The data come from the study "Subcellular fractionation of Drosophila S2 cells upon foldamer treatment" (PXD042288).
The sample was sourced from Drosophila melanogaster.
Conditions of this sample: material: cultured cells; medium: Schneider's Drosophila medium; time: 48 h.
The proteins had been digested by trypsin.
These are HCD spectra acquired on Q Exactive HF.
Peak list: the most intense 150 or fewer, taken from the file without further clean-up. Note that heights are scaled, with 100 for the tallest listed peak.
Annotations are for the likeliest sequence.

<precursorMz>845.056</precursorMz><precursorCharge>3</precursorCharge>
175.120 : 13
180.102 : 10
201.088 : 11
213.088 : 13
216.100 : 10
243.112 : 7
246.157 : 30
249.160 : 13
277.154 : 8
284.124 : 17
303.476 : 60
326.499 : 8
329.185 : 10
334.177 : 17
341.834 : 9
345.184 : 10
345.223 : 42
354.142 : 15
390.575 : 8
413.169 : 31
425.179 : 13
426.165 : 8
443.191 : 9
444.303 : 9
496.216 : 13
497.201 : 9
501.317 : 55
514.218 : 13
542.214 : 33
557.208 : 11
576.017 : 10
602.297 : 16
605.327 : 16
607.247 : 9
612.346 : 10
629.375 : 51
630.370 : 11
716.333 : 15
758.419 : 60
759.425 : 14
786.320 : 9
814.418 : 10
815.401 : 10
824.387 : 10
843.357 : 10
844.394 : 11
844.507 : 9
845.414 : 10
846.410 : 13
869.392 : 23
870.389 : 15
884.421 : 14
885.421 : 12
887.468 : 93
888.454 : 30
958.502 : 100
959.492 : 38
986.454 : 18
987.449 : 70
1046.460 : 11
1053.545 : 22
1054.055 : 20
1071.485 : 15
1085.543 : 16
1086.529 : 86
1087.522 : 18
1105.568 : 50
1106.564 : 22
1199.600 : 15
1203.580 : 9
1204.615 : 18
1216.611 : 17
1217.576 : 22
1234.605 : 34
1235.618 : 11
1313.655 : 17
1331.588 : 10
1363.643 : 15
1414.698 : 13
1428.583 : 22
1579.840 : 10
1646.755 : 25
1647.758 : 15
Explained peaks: y1+ +R (175.120); y2+ +A (246.157); y3+ +V (345.223); y4+ +V (444.303); y5+ +G (501.317); y6+ +Q (629.375); y7+ +E (758.419); y8+ +E (887.468); y9+ +A (958.502); y10+ +F (1105.568); y11+ +E (1234.605); y12+ +E (1363.643); y15+ +PDA (1646.755); b5+ (443.191); b6+ +A (514.218); b15+ (1428.583); y6-NH3+ (612.346); y11-H2O+ (1216.611); y11-NH3+ (1217.576); b4-H2O+ (354.142); b5-H2O+ (425.179); b5-NH3+ (426.165); b6-H2O+ (496.216); b6-NH3+ (497.201); b10-H2O+ (869.392); a2+ (216.100); int(AE) (201.088); int(PD) (213.088); int(NGA) (243.112); int(PDA) (284.124); int(PDAE) (413.169); int(PDAEE) (542.214); y7+ isotope (759.425); b10-H2O+ isotope (870.389); y10+ isotope (1106.564); y11+ isotope (1235.618); y15+ isotope (1647.758)
Proposed peptide: ENGAAAGNTTPDAEEFAEEQGVVAR (confident)
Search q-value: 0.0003 | Stretches of unproven order: E1-A5, G7-T10, P11-A13